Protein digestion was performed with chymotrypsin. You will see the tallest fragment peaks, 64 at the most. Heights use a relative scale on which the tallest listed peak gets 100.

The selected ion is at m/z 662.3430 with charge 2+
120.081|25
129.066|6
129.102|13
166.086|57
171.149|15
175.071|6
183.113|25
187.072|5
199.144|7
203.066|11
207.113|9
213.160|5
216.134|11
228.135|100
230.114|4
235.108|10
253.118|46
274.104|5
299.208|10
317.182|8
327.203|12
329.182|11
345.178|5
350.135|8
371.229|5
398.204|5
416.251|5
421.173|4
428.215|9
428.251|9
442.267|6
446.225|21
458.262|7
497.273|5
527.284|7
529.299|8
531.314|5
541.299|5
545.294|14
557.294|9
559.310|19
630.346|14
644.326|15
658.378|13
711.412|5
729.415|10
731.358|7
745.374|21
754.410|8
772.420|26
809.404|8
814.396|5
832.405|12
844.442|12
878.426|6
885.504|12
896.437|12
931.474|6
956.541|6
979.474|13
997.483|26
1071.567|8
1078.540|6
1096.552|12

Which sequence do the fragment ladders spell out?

The 2+ precursor at m/z 662.3430 corresponds to a neutral mass of 1322.671 Da.

In the y series, reading runs from the C-terminus and begins at water plus a proton (19.018):
y1 166.086: +147.068 = F
y2 253.118: +87.032 = S
y ion 809.404: +556.286 = a gap (residues unknown)
y ion 896.437: +87.033 = S
y ion 997.483: +101.046 = T
y ion 1096.552: +99.069 = V
Subtract the last y ion from the whole peptide (MH+): 227.13 = possibly A + R, or L/I + N, or Q + V

b ions, from the N-terminus, starting at a proton (1.007):
b ion 129.066: +128.059 = possibly Q, or A + G
b ion 228.135: +99.069 = V
b ion 327.203: +99.068 = V
b ion 428.251: +101.048 = T
b ion 772.420: +344.169 = a gap (residues unknown)
b ion 885.504: +113.084 = L/I
b ion 956.541: +71.037 = A
b ion 1071.567: +115.026 = D
From the last b ion up to MH+ less water: 234.10 = possibly A + Y, or F + S, or H + P

Across the two ladders, b 772.420 to the complement of y 809.404: 257.14 = possibly E + K, or R + T

Together the steps give {128.059}VVTS{257.14}LADSF, with each open stretch written as its mass. L is written for L/I.

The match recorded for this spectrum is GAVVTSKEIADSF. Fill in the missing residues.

- GA: calculated 128.059, observed 128.059
- KE: calculated 257.138, observed 257.14
Calculated mass 1322.672 Da; observed 1322.671 Da.

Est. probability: 0.99
Labelled peaks: 120.081 = immonium F, 129.066 = b2, 166.086 = y1, 171.149 = int. VV-28, 175.071 = int. DS-28, 187.072 = int. AD, 199.144 = int. VV, 203.066 = int. DS, 216.134 = int. SK, 228.135 = b3, 235.108 = y2-18, 253.118 = y2, 274.104 = int. ADS, 299.208 = a4, 317.182 = int. TSK, 327.203 = b4, 345.178 = int. SKE, 350.135 = y3-18, 371.229 = int. KEI, 416.251 = int. VTSK, 421.173 = y4-18, 428.251 = b5, 442.267 = int. KEIA, 446.225 = int. TSKE, 458.262 = int. SKEI, 497.273 = b6-18, 527.284 = b11-18^2+, 754.410 = b8-18, 772.420 = b8, 809.404 = y7, 878.426 = y8-18, 885.504 = b9, 896.437 = y8, 956.541 = b10, 979.474 = y9-18, 997.483 = y9, 1071.567 = b11, 1078.540 = y10-18, 1096.552 = y10